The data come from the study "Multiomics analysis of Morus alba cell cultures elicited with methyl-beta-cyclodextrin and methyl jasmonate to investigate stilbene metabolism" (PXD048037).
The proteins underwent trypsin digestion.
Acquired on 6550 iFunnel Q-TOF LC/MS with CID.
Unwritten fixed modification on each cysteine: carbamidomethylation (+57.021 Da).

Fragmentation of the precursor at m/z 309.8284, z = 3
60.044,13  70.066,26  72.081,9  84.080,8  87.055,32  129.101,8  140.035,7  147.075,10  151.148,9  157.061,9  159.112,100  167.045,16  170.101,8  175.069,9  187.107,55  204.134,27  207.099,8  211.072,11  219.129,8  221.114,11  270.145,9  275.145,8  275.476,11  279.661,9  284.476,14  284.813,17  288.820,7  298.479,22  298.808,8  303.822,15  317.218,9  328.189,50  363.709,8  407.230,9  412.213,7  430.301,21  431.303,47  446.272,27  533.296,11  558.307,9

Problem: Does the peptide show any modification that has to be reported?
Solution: The answer is no.

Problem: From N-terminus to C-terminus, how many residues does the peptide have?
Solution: Its length is 8 residues.

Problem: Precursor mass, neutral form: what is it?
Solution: 926.463 Da, calculated as (m/z − 1.00728) × 3.

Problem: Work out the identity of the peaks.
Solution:
328.189: y5^2+
87.055: a1
70.066: Imm-P
60.044: Imm-S
558.307: y4
407.230: y7^2+
279.661: y4^2+
72.081: Imm-V
219.129: y5^3+
363.709: y6^2+

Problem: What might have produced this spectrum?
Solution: NSAPFHVR
Conf.: probable, 90%